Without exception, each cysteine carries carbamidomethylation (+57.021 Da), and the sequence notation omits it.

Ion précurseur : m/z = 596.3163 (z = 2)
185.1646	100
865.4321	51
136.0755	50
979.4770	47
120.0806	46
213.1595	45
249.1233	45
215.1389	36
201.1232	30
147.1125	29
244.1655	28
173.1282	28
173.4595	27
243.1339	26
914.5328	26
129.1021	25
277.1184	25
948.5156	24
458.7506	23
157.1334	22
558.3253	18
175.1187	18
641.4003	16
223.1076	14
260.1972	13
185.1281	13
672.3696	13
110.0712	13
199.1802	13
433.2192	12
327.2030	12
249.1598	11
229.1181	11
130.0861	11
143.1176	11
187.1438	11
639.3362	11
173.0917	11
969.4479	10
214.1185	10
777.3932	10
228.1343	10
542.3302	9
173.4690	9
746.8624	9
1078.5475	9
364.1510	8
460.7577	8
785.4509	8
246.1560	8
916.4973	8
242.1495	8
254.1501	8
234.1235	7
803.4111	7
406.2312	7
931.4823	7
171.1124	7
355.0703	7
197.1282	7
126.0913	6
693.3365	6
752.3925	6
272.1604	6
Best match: IVNPESEYLK (99%)
Mods: none | Formula: C54H86N12O18
Fragment assignments: 147.1125 is y1, 260.1972 is y2, 639.3362 is y5, 865.4321 is y7, 433.2192 is y7^2, 979.4770 is y8, 1078.5475 is y9, 213.1595 is b2, 327.2030 is b3, 129.1021 is y1-H2O, 130.0861 is y1-NH3, 406.2312 is y3-NH3, 185.1646 is a2, 136.0755 is imm(Y)

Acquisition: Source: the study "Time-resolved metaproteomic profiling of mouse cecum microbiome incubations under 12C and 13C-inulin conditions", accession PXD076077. Protein digestion was performed with trypsin. Acquisition: HCD on Orbitrap Fusion.